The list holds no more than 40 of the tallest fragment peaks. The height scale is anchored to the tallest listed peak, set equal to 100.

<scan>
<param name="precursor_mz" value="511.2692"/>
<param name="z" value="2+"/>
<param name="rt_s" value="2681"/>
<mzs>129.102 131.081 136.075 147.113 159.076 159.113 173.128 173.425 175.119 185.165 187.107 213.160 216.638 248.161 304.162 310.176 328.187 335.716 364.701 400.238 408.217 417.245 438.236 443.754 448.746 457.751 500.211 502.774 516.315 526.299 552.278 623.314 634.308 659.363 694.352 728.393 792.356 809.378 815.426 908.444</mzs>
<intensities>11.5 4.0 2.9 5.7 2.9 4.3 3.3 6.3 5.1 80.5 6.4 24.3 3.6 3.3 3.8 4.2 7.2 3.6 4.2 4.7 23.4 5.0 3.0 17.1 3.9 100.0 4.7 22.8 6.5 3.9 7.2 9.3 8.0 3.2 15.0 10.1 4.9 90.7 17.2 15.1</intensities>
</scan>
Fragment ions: y1 (147.113), y2 (310.176), y3 (438.236), y4 (552.278), y5 (623.314), y6 (694.352), y7 (809.378), y8 (908.444), b2 (213.160), b3 (328.187), y1-H2O (129.102), y7-NH3 (792.356), a2 (185.165), Y immonium (136.075)
First choice: IVDAANQYK, probability 0.99
Chemical formula: C45H72N12O15
Theoretical neutral mass: 1020.5240 Da
Error: -0.2 ppm
Intensity explained: 50%
Bonds covered: 8 of 8
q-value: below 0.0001
Source protein: ATP synthase subunit alpha (atpA, A0ABV1DG61)
Protein positions: 491-499
Protein's organism: Enterocloster hominis
Residues whose order the peaks leave open: none

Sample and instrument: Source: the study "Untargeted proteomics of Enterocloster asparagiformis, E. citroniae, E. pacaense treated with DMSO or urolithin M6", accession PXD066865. Study of urolithin metabolism by gut Enterocloster species. Cultures of E. asparagiformis, E. citroniae and E. pacaense were treated with urolithin M6 or DMSO vehicle, and untargeted proteomics was used to find proteins induced by the urolithin, leading to a 10-hydroxy urolithin dehydroxylase operon (uxd). Conditions of this sample: material: cell lysate; treatment: vehicle (DMSO); time: 4 h. For digestion, trypsin was used. Spectrometer: Orbitrap Fusion.